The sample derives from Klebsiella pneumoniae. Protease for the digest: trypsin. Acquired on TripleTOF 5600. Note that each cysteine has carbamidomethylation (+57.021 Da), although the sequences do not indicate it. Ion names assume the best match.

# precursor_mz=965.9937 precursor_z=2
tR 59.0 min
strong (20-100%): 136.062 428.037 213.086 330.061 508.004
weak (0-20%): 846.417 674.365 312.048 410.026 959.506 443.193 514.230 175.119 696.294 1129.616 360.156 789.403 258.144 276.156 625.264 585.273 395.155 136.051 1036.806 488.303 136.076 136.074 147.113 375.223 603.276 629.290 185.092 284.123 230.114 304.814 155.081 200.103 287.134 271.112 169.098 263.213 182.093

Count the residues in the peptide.
Residue count: 19.

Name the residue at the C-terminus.
K, lysine.

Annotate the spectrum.
147.113 y1, 182.093 b2-H2O, 200.103 b2, 258.144 y2-H2O, 276.156 y2, 375.223 y3, 395.155 b4-NH3, 488.303 y4, 674.365 y6, 789.403 y7, 846.417 y8, 959.506 y9, 1129.616 y11

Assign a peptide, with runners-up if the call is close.
QAPDFTAAAVLGN[+0.9840]GEIVEK
Estimated confidence: almost certain, 98%

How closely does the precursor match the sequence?
Theory gives m/z 965.9915; the error is then +2.3 ppm.